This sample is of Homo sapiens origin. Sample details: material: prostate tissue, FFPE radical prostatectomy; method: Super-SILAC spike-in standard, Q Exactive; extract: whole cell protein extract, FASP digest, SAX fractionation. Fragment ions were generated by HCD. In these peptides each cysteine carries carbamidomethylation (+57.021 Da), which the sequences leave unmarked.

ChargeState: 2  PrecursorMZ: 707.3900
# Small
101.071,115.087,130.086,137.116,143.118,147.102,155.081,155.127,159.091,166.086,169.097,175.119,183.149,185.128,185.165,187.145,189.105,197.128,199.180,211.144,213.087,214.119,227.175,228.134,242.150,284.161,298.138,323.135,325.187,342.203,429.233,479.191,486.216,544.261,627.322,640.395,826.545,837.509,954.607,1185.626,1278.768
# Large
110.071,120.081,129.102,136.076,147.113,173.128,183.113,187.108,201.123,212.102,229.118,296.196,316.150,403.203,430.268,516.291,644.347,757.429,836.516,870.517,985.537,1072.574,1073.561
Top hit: LDLSDLLQLNNR
ID confidence: confident, 99%
Chemical formula: C60H104N18O21; Calculated mass: 1412.7623 Da; Precursor mass error: +2.2 ppm; Matched intensity: 37%; Bonds covered: 9 of 11; From protein: Inositol polyphosphate 5-phosphatase K (INPP5K, Q9BT40); Residues: 30-41; Observed mass: 1412.765 Da; Stretches of unproven order: L1-D2
Assignments: 644.347 y5, 201.123 a2, 757.429 y6, 516.291 y4, 229.118 b2, 1072.574 y9, 985.537 y8, 870.517 y7, 403.203 y3, 316.150 int DLS, 175.119 y1, 101.071 Imm-Q, 342.203 b3, 627.322 y5-NH3, 429.233 b4, 544.261 b5, 298.138 int DLS-H2O